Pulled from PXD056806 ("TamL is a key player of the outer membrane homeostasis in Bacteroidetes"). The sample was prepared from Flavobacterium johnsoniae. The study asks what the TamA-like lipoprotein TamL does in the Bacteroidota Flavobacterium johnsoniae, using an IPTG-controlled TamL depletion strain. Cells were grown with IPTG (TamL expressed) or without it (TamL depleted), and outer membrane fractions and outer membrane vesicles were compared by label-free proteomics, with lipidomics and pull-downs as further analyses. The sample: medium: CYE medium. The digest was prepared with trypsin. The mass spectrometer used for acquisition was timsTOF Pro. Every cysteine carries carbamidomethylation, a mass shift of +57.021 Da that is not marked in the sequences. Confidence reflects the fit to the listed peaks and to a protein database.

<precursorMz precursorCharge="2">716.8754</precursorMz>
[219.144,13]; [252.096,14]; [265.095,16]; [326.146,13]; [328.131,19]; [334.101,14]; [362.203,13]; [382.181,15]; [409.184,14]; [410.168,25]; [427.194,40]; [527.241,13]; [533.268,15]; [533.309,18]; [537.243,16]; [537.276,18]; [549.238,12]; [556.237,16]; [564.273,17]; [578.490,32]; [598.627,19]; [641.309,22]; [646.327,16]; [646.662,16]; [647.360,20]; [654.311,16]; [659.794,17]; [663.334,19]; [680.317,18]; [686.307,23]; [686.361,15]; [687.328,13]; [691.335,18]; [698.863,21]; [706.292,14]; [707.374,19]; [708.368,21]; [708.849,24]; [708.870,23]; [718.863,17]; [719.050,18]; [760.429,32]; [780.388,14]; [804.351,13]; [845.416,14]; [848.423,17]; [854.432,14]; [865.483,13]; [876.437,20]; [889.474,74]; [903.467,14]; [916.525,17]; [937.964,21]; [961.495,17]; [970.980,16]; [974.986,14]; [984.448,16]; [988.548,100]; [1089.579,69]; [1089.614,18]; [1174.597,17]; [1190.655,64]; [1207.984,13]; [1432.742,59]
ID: NQTTVELNWTVK (high, 99%)
PTMs: none | Formula: C63H101N17O21 | Theoretical neutral mass: 1431.7358 Da | Precursor mass error: +0.3 ppm | Intensity explained: 39% | Source protein: Fibronectin type III domain-containing protein (SAMN05444388_103164, A0A1M5KPS6) | Organism: Flavobacterium johnsoniae
Peaks accounted for: b3-H2O (326.146) | b4-H2O (427.194) | b5-NH3 (527.241) | y4 (533.309) | y5 (647.360) | precursor-NH3++ (708.368) | precursor-NH3++ isotope (708.870) | y6 (760.429) | y7 (889.474) | y8 (988.548) | y9 (1089.579) | y10 (1190.655) | precursor (1432.742)